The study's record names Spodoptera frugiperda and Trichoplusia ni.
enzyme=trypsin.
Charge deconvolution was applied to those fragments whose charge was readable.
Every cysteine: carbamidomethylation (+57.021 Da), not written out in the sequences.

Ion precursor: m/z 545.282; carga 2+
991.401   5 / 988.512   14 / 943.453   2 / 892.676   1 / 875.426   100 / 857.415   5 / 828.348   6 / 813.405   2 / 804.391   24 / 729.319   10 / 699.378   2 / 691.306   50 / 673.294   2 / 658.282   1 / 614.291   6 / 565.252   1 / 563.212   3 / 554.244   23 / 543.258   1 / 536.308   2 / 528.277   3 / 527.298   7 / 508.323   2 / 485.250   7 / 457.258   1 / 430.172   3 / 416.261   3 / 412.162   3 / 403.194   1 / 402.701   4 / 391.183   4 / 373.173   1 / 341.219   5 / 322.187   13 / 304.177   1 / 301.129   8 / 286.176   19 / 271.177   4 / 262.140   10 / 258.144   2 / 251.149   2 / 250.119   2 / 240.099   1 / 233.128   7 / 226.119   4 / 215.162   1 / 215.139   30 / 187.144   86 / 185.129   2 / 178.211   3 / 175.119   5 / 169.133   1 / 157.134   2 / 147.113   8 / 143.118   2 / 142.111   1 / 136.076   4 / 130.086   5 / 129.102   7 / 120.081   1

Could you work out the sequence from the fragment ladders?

Precursor (2+) at m/z 545.282: neutral mass 1088.549 Da.

y series (read from the C-terminus; start 19.018, water plus a proton):
y1 147.113: +128.095 = K
y2 262.140: +115.027 = D
y3 391.183: +129.043 = E
y4 554.244: +163.061 = Y
y5 691.306: +137.062 = H
y6 804.391: +113.085 = L/I
y7 875.426: +71.035 = A
y8 988.512: +113.086 = L/I
Taking the last y ion from MH+ leaves 101.04 = T

b ladder as read from the N-terminus, with a proton (1.007) as the base:
b2 215.139: +214.132 = a gap consistent with L/I + T
b3 286.176: +71.037 = A
b? 699.378: +413.202 = unidentified residues
b? 943.453: +244.075 = a gap consistent with D + E, or M(+15.99) + P
(MH+ - H2O) less the final b ion: 128.09 = K

Peptide match TLALHYEDK; calc. mass 1088.550 Da. Caveat: nothing in these steps tells L from I.

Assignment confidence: secure, 99%
Ions assigned:
- 875.426: y7
- 187.144: a2
- 691.306: y5
- 215.139: b2
- 804.391: y6
- 554.244: y4
- 286.176: b3
- 988.512: y8
- 322.187: int(ALH)
- 262.140: y2
- 147.113: y1
- 301.129: int(HY)
- 485.250: int(ALHY)
- 129.102: y1-H2O
- 857.415: y7-H2O
- 130.086: y1-NH3
- 136.076: Imm-Y
- 402.701: y6(2+)
- 391.183: y3
- 412.162: int(HYE-H2O)
- 430.172: int(HYE)
- 251.149: int(LH)
- 673.294: y5-H2O
- 185.129: int(LA)
- 157.134: int(LA-CO)
- 943.453: b8
- 699.378: b6
- 373.173: y3-H2O
- 543.258: int(LHYE)